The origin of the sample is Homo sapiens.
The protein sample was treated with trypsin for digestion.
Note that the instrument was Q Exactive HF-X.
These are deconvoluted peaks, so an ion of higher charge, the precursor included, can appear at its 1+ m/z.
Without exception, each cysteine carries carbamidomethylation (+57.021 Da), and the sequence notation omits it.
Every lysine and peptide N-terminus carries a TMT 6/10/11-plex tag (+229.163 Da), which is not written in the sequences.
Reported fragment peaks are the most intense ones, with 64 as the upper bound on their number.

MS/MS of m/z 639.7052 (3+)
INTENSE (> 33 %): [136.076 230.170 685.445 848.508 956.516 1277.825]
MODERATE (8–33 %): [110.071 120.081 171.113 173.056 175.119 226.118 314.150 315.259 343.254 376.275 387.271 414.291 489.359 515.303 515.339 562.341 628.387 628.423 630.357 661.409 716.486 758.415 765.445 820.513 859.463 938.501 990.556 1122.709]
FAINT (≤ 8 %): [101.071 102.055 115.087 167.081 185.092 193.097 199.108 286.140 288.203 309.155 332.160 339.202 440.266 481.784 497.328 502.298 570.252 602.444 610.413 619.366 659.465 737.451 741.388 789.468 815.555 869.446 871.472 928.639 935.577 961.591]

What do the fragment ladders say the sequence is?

Precursor at m/z 639.7052 and 3+, hence neutral mass 1916.094 Da.

y-ion series, C-terminus onward, starting at 19.018 (water plus a proton):
y1 175.119: +156.101 = R
y2 288.203: +113.084 = L/I
y3 387.271: +99.068 = V
y4 502.298: +115.027 = D
y5 630.357: +128.059 = Q
y6 758.415: +128.058 = Q
y7 859.463: +101.048 = T
y8 956.516: +97.053 = P
From the last y ion to the intact peptide (MH+): 960.59 = an unresolved gap

b ladder (N-terminus first), start = proton (1.007):
b1 343.254: +342.247 = L/I with the terminal +229.16
b2 414.291: +71.037 = A
b3 515.339: +101.048 = T
b4 628.423: +113.084 = L/I
b5 685.445: +57.022 = G
b6 848.508: +163.063 = Y
b7 961.591: +113.083 = L/I

The match is IATLGYLPTQQDVLR (calculated mass 1916.093 Da). The steps do not tell L from I, so the letters chosen there are not shown by the ladders.

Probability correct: 99%
Peak identities:
- Imm-Q, 101.071
- Imm-Y, 136.076
- int(LG), 171.113
- y1, 175.119
- int(PT), 199.108
- cleaved tag, 230.170
- y2, 288.203
- a1, 315.259
- b1, 343.254
- y3, 387.271
- b2, 414.291
- b3-H2O, 497.328
- y4, 502.298
- b3, 515.339
- int(PTQQD), 570.252
- b4-H2O, 610.413
- b4, 628.423
- y5, 630.357
- b5, 685.445
- y6-NH3, 741.388
- y6, 758.415
- a6, 820.513
- b6, 848.508
- y7, 859.463
- y8-H2O, 938.501
- y8, 956.516
- b7, 961.591